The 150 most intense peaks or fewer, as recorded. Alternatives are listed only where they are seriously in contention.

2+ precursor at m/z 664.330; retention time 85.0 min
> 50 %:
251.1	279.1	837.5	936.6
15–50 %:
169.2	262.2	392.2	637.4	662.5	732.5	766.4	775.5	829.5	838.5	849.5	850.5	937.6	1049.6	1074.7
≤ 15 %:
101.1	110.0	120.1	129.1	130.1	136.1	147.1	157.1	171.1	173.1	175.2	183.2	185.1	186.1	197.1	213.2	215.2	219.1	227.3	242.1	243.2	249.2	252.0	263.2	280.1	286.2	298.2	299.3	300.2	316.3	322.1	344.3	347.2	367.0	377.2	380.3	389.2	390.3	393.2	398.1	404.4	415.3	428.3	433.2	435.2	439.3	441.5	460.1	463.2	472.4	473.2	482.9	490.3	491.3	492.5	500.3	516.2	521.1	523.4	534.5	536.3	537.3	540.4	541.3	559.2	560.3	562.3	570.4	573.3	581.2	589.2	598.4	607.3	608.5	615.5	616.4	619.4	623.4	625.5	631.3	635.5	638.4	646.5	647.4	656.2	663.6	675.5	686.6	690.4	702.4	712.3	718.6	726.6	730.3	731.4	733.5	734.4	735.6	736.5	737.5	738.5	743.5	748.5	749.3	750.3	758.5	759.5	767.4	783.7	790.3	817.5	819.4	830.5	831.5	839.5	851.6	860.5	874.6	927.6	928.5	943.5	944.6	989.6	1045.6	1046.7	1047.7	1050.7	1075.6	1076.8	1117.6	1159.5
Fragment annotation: 120.1 F immonium, 136.1 Y immonium, 175.2 y1, 251.1 a2, 262.2 y2, 279.1 b2, 377.2 y3, 392.2 b3, 393.2 b3 isotope, 490.3 y4, 491.3 b4, 492.5 b4 isotope, 562.3 b5, 619.4 y5-H2O, 637.4 y5, 638.4 y5 isotope, 748.5 y6-H2O, 766.4 y6, 767.4 y6 isotope, 819.4 y7-H2O, 837.5 y7, 936.6 y8, 937.6 y8 isotope, 1049.6 y9, 1050.7 y9 isotope
Peptide call: DYLVAEFIDSR - 99%
PTMs: none; Elemental formula: C60H90N14O20; Monoisotopic mass: 1326.6456 Da; Share of listed intensity explained: 40%; Bond coverage: 9 of 10; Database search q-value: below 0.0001; Residues the ladder does not order: D1-Y2

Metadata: The sample was sourced from Toxoplasma gondii. The enzyme used for digestion was trypsin. Spectra from Orbitrap Eclipse. Fragment tolerance: 0.5 m/z.